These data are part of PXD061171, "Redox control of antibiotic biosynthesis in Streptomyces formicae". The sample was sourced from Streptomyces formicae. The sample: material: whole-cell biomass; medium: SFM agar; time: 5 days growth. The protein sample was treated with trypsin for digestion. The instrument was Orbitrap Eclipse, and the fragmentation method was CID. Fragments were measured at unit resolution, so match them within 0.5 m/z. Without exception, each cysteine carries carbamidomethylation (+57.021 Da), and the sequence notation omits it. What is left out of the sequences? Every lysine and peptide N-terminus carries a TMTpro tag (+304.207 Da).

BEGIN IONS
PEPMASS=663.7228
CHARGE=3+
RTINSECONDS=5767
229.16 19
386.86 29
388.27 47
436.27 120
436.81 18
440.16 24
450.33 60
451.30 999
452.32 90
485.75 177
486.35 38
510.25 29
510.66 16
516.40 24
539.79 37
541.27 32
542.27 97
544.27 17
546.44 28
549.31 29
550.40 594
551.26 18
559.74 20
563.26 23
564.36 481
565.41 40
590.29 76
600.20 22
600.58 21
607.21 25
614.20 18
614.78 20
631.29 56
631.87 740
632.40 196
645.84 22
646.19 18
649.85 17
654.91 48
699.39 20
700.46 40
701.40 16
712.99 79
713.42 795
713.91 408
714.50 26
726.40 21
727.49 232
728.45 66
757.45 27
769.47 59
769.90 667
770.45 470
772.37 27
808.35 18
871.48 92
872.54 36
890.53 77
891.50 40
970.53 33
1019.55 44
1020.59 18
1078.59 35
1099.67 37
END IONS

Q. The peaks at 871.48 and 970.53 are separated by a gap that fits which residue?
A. The residue matching the gap of 99.05 is valine (V), residue mass 99.07.

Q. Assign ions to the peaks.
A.
ion	m/z
y_1+ +K	451.30
y_2+ +L	564.36
y_3+ +Y	727.49
y_4+ +Y	890.53
y_5+ +E	1019.55
y_5++	510.25
b_5+	772.37
b_6+ +V	871.48
b_6++	436.27
b_7+ +V	970.53
b_7++	485.75
b_8+ +E	1099.67
b_8++	550.40
b_9++ +Y	631.87
b_10++ +Y	713.42
b_11++ +L	769.90
y_2-H2O+	546.44
b_8-H2O++	541.27
y_1+ iso1	452.32
y_2+ iso1	565.41
y_3+ iso1	728.45
y_4+ iso1	891.50
y_5+ iso1	1020.59

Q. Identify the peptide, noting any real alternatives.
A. EVPAAVVEYYLK
Estimated probability: 0.99
Lower-ranked matches: n/a

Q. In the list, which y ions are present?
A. y1, y2, y3, y4 and y5.

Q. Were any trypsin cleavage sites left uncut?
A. No missed sites.

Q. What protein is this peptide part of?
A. Phenylalanine--tRNA ligase beta subunit (pheT, A0A291Q3X9), residues 758 to 769.